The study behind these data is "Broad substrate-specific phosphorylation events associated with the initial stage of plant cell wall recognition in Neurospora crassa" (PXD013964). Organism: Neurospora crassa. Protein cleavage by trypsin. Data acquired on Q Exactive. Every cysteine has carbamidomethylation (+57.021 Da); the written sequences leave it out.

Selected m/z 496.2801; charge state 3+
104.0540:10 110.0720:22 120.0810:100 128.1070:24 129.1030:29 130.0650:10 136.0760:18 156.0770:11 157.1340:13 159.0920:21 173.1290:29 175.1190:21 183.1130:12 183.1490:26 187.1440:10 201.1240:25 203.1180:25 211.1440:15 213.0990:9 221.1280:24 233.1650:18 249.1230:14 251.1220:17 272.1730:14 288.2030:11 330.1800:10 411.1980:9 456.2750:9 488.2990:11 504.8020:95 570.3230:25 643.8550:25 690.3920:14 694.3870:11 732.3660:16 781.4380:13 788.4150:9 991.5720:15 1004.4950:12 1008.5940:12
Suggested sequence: VTFMPLEQLRPR
Chance of being right: 99%
Molecular formula: C67H111N19O17S | Calculated mass: 1485.8126 Da | Share of listed intensity explained: 62% | Cleavages seen: 7 of 11 | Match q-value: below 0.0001 | Protein match: Structural maintenance of chromosomes protein (NCU07554, Q7S024) | Protein positions: 577-588 | Protein's organism: Neurospora crassa | Order not shown by the fragments: L6-R10
Assigned peaks:
104.0540 10 imm M
110.0720 22 unknown
120.0810 100 imm F
128.1070 24 unknown
129.1030 29 unknown
130.0650 10 unknown
136.0760 18 unknown
156.0770 11 unknown
157.1340 13 unknown
159.0920 21 unknown
173.1290 29 a2
175.1190 21 y1
183.1130 12 b2-H2O
183.1490 26 PL-CO internal
187.1440 10 unknown
201.1240 25 b2
203.1180 25 unknown
211.1440 15 PL internal
213.0990 9 unknown
221.1280 24 TF-CO internal
233.1650 18 unknown
249.1230 14 TF internal
251.1220 17 unknown
272.1730 14 y2
288.2030 11 unknown
330.1800 10 b3-H2O
411.1980 9 unknown
456.2750 9 y7 2+
488.2990 11 unknown
504.8020 95 y8 2+
570.3230 25 y9 2+
643.8550 25 y10 2+
690.3920 14 unknown
694.3870 11 y11 2+
732.3660 16 unknown
781.4380 13 y6-NH3
788.4150 9 unknown
991.5720 15 y8-NH3
1004.4950 12 unknown
1008.5940 12 y8